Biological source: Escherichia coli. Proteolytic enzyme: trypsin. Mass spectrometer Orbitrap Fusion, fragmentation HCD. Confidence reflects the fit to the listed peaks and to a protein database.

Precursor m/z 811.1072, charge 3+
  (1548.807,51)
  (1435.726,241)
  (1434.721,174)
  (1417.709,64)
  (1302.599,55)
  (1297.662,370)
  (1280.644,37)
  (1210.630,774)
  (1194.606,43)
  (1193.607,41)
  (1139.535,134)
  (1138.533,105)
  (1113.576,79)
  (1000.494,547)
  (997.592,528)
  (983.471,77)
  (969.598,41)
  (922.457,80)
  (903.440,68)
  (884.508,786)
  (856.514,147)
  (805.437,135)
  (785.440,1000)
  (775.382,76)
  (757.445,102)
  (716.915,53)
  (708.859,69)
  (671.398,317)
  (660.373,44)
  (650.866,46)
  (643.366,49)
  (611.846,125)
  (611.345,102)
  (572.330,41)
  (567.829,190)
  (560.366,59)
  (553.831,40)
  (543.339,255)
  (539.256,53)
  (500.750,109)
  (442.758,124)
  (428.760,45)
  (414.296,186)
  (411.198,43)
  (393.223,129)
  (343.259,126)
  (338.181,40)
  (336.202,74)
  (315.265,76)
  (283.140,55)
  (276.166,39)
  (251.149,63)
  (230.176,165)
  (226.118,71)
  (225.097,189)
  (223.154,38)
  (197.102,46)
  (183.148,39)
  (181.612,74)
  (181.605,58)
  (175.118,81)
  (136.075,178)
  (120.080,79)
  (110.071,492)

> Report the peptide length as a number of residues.
A total of 19 residues.

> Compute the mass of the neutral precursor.
2430.300 Da, where the mass equals 3 times (m/z − 1.00728).

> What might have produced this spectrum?
[TMT6plex]-IAEQNVIHSPLPQGQQWTR
Confidence: 99%
Also possible: nothing close

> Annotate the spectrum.
175.118 (y1) | 276.166 (y2) | 775.382 (y6) | 903.440 (y7) | 1000.494 (y8) | 500.750 (y8++) | 1113.576 (y9) | 1210.630 (y10) | 1297.662 (y11) | 1434.721 (y12) | 343.259 (b1) | 414.296 (b2) | 543.339 (b3) | 671.398 (b4) | 785.440 (b5) | 884.508 (b6) | 997.592 (b7) | 567.829 (b8++) | 611.345 (b9++) | 983.471 (y8-NH3) | 1193.607 (y10-NH3) | 1280.644 (y11-NH3) | 1417.709 (y12-NH3) | 708.859 (y12-H2O++) | 650.866 (b10-H2O++) | 315.265 (a1) | 856.514 (a6) | 805.437 (parent-NH3+++) | 197.102 (internal HS-CO) | 223.154 (internal IH-CO) | 225.097 (internal HS) | 226.118 (internal PQ) | 251.149 (internal IH) | 283.140 (internal PQG) | 338.181 (internal IHS) | 411.198 (internal PQGQ) | 539.256 (internal PQGQQ) | 110.071 (imm. H) | 611.846 (b9++ isotope) | 1194.606 (y10-NH3 isotope) | 1435.726 (y12 isotope)

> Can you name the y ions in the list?
y1, y2, y6, y7, y8, y9, y10, y11 and y12.

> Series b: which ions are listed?
b1, b2, b3, b4, b5, b6, b7, b8 and b9.

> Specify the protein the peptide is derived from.
Bifunctional glutathionylspermidine synthetase/amidase (gss, P0AES0), residues 145 to 163.